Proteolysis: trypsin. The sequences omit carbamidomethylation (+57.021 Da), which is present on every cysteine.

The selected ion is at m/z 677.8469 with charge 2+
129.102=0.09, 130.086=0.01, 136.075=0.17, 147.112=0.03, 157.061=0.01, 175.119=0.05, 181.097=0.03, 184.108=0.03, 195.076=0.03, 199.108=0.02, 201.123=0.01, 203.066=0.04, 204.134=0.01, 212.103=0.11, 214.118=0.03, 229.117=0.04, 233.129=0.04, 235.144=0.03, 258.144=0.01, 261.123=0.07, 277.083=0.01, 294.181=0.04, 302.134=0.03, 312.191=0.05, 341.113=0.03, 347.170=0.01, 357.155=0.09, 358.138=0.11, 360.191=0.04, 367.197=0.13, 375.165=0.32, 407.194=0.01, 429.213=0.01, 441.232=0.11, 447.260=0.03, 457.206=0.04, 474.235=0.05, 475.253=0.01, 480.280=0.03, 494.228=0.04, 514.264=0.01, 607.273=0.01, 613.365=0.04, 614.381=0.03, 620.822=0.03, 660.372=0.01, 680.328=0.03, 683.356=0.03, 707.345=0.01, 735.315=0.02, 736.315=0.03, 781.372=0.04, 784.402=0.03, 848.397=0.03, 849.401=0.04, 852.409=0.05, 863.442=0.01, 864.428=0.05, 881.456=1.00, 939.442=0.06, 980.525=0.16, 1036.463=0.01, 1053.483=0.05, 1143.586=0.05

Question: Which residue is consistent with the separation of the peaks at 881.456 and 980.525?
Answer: That is a gap of 99.069, so it matches valine (V) (residue mass 99.068).

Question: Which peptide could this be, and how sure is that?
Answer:
- NPYVPTSHANVR 99%

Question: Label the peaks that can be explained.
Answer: 175.119 is y(1) | 683.356 is y(6) | 784.402 is y(7) | 881.456 is y(8) | 441.232 is y(8)^2 | 980.525 is y(9) | 1143.586 is y(10) | 620.822 is y(11)^2 | 212.103 is b(2) | 375.165 is b(3) | 474.235 is b(4) | 863.442 is y(8)-H2O | 864.428 is y(8)-NH3 | 195.076 is b(2)-NH3 | 357.155 is b(3)-H2O | 358.138 is b(3)-NH3 | 457.206 is b(4)-NH3 | 184.108 is a(2) | 347.170 is a(3) | 181.097 is int(PT-H2O) | 199.108 is int(PT) | 214.118 is int(NV) | 233.129 is int(PY-CO) | 261.123 is int(PY) | 360.191 is int(PYV) | 136.075 is Imm-Y

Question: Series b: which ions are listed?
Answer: b2, b3 and b4.

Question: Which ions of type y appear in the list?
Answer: y1, y6, y7, y8, y9, y10 and y11.

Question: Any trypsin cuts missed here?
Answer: No site was missed.